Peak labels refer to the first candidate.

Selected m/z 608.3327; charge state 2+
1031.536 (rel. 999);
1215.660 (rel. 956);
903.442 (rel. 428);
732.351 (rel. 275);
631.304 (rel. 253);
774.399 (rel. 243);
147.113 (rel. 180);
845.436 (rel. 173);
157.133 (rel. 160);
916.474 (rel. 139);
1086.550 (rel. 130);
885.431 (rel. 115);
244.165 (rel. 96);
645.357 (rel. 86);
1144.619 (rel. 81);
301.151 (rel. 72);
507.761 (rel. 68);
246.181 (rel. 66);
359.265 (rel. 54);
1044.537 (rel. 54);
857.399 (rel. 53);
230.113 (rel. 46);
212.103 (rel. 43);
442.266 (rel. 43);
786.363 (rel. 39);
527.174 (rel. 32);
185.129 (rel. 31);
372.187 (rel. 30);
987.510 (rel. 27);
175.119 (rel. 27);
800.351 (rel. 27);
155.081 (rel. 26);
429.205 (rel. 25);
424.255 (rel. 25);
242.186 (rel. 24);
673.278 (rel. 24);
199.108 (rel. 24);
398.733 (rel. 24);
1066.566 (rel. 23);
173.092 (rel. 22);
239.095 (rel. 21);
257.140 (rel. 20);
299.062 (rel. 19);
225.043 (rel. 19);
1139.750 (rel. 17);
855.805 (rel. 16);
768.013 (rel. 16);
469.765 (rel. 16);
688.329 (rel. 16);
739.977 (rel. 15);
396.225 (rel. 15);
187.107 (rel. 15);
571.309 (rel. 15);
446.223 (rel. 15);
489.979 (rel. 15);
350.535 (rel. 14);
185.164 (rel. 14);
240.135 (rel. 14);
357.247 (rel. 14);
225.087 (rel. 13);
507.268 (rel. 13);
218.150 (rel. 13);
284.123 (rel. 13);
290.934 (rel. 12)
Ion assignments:
- y1 +K, 147.113
- y2 +V, 246.181
- y3 +L, 359.265
- y6 +GND, 645.357
- y7 +E, 774.399
- y8 +E, 903.442
- y9 +K, 1031.536
- y10 +L, 1144.619
- b2 +AL, 185.129
- b4 +KE, 442.266
- b5 +E, 571.309
- b8 +GND, 857.399
- b8++, 429.205
- y8-H2O, 885.431
- y9-H2O++, 507.268
- y9-NH3++, 507.761
- b4-H2O, 424.255
- a2, 157.133
- prec, 1215.660
- internal LK, 242.186
Candidates, best first:
  ALKEEGNDLVK - 0.99
Theoretical neutral mass: 1214.6507 Da; Error: +0.1 ppm; Cleavages seen: 8 of 10; Source protein: Mitochondrial import receptor subunit TOM34 (Tomm34, Q9CYG7); Protein positions: 195-205; Taxon: Mus musculus; Precursor neutral mass: 1214.651 Da; Order taken from the database: G6-D8

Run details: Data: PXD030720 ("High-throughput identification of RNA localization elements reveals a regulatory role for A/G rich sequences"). Origin (species): Mus musculus. The digesting enzyme was trypsin. The mass spectrometer was Q Exactive HF. Fragment peaks have been charge-reduced to 1+ wherever their charge could be determined.